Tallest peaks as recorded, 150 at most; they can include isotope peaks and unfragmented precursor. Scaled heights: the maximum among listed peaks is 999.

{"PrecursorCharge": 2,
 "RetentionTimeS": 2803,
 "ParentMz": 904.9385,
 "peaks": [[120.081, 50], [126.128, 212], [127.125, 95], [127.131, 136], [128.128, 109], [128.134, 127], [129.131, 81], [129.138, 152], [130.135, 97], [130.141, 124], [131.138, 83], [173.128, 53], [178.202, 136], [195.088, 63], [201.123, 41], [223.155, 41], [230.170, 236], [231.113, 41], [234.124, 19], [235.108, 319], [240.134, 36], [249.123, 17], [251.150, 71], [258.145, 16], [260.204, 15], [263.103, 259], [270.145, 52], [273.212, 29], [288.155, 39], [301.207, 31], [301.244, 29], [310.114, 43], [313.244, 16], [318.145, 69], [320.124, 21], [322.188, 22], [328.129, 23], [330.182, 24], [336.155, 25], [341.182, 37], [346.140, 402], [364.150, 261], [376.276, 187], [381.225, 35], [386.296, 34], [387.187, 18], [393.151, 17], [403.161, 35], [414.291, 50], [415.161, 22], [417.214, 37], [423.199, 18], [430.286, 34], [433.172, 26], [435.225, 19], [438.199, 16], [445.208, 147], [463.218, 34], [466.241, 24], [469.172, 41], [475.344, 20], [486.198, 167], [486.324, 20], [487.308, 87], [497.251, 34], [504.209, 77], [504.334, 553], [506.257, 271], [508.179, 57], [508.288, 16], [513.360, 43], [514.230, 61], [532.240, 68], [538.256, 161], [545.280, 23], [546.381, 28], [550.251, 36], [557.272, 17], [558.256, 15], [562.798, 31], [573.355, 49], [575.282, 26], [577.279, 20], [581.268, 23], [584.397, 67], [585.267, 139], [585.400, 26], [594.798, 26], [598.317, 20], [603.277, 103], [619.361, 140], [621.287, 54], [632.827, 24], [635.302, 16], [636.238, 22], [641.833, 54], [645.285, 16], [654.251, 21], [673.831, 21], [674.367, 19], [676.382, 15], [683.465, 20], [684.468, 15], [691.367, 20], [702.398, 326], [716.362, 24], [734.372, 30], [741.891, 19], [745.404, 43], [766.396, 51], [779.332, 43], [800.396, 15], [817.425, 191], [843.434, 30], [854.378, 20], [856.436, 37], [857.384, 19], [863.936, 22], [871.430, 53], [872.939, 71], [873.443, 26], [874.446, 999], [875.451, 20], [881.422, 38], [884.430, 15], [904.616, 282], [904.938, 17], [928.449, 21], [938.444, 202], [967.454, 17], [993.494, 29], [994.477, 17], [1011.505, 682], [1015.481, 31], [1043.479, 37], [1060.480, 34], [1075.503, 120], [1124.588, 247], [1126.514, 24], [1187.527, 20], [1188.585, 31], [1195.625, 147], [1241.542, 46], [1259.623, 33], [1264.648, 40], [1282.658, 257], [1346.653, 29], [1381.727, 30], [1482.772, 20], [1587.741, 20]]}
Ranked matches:
1. DFTVSALHGDM[Oxidation]DQK[TMT6plex], 99%
Molecular formula: C74[13C]4H122N19[15N]O27S | Error: +0.6 ppm | Bonds covered: 12 of 13 | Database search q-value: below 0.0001
Explained peaks:
| m/z | ion |
|---|---|
| 120.081 | Imm-F |
| 126.128 | reporter ion |
| 127.125 | reporter ion |
| 127.131 | reporter ion |
| 128.128 | reporter ion |
| 128.134 | reporter ion |
| 129.131 | reporter ion |
| 129.138 | reporter ion |
| 130.135 | reporter ion |
| 130.141 | reporter ion |
| 131.138 | reporter ion |
| 230.170 | tag ion |
| 235.108 | a2 |
| 240.134 | int. VSA-H2O |
| 258.145 | int. VSA |
| 263.103 | b2 |
| 270.145 | int. TVS-H2O |
| 288.155 | int. TVS |
| 310.114 | int. HGD |
| 322.188 | int. ALH |
| 336.155 | a3 |
| 346.140 | b3-H2O |
| 364.150 | b3 |
| 376.276 | y1 |
| 423.199 | int. LHGD |
| 435.225 | a4 |
| 445.208 | b4-H2O |
| 463.218 | b4 |
| 486.324 | y2-H2O |
| 487.308 | y2-NH3 |
| 504.334 | y2 |
| 506.257 | y7-CH4SO²⁺ |
| 532.240 | b5-H2O |
| 538.256 | y7²⁺ |
| 550.251 | b5 |
| 562.798 | y8-CH4SO²⁺ |
| 594.798 | y8²⁺ |
| 603.277 | b6-H2O |
| 619.361 | y3 |
| 621.287 | b6 |
| 641.833 | y10-CH4SO²⁺ |
| 673.831 | y10²⁺ |
| 702.398 | y4-CH4SO |
| 716.362 | b7-H2O |
| 734.372 | b7 |
| 766.396 | y4 |
| 817.425 | y5-CH4SO |
| 843.434 | a8 |
| 871.430 | b8 |
| 872.939 | p-CH4SO²⁺ |
| 873.443 | p-CH4SO²⁺ iso1 |
| 874.446 | y6-CH4SO |
| 875.451 | y6-CH4SO iso1 |
| 881.422 | y5 |
| 904.938 | p²⁺ |
| 928.449 | b9 |
| 938.444 | y6 |
| 1011.505 | y7-CH4SO |
| 1015.481 | a10 |
| 1043.479 | b10 |
| 1075.503 | y7 |
| 1124.588 | y8-CH4SO |
| 1126.514 | b11-CH4SO |
| 1188.585 | y8 |
| 1195.625 | y9-CH4SO |
| 1241.542 | b12-CH4SO |
| 1259.623 | y9 |
| 1282.658 | y10-CH4SO |
| 1346.653 | y10 |
| 1381.727 | y11-CH4SO |
| 1482.772 | y12-CH4SO |

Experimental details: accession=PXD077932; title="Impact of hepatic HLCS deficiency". Biological source: Mus musculus. Sample details: run type: fraction series; material: liver; genotype: Hlcs floxed; time: 24 h fasted; tmt mix: eGFP-injected control and iCre-injected Hlcs liver knockout; fraction: 12. Protein digestion was performed with trypsin. Data were collected with HCD fragmentation on Orbitrap Fusion Lumos.